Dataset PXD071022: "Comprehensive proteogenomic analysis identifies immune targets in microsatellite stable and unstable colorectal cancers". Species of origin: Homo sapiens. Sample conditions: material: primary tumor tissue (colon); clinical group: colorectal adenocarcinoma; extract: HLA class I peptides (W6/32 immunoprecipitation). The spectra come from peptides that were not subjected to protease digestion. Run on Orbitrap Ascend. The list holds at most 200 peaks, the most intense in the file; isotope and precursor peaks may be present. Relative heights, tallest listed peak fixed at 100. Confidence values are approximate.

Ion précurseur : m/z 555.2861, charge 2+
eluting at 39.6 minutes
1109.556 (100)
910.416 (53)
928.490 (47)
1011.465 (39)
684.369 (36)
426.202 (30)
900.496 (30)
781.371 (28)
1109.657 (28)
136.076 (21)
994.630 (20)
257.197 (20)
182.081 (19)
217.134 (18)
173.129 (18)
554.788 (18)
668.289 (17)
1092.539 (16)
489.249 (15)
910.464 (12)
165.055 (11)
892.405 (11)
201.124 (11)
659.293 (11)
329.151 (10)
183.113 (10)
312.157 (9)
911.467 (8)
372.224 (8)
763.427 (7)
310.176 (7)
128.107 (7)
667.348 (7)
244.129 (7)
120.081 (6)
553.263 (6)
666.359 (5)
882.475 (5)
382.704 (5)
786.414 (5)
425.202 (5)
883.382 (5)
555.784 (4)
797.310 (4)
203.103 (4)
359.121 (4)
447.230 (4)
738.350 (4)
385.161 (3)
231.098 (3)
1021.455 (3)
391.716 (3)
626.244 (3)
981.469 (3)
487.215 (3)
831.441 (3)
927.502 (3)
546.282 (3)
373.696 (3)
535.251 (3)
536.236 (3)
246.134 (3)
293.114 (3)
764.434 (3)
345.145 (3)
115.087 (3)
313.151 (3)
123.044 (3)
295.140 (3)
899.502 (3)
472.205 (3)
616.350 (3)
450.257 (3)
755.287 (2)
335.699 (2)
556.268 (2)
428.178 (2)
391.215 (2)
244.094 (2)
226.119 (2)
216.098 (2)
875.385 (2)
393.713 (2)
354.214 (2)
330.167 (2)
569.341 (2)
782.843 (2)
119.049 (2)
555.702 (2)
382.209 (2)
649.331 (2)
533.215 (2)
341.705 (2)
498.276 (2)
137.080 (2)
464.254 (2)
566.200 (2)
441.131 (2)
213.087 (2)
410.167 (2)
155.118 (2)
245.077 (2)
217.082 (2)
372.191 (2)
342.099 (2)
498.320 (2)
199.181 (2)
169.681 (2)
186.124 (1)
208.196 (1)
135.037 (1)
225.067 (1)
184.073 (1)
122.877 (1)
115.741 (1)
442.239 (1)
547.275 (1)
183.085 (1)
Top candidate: KKDPSQPFY
Confidence: 99%
Theoretical neutral mass: 1108.5553 Da | Precursor error: +2.1 ppm | Cleavages seen: 6 of 8 | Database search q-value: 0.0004 | Source protein: C1GALT1-specific chaperone 1 (C1GALT1C1, Q96EU7) | Location: 160-168 | Organism: Homo sapiens | Precursor neutral mass: 1108.558 Da | Residues whose order the peaks leave open: P4-Q6
Annotated peaks:
mz,ion
120.081,imm F
136.076,imm Y
137.080,imm Y isotope
182.081,y1
183.085,y1 isotope
257.197,b2
295.140,PSQ-H2O internal
313.151,PSQ internal
329.151,y2
354.214,b3-H2O
372.224,b3
382.209,b7-H2O 2+
382.704,b7-NH3 2+
391.215,b7 2+
426.202,y3
428.178,DPSQ internal
546.282,p-H2O 2+
666.359,b6-H2O
667.348,b6-NH3
684.369,b6
738.350,y6
900.496,a8
928.490,b8
981.469,y8
Probably mixed in: VTEIDQDKY, 2+, precursor 555.77. Ions: b2 201.124, y2 310.176, b3 330.167, y3 425.202, y4 553.263, y5 668.289, y6 781.371, y7 910.416, y8 1011.465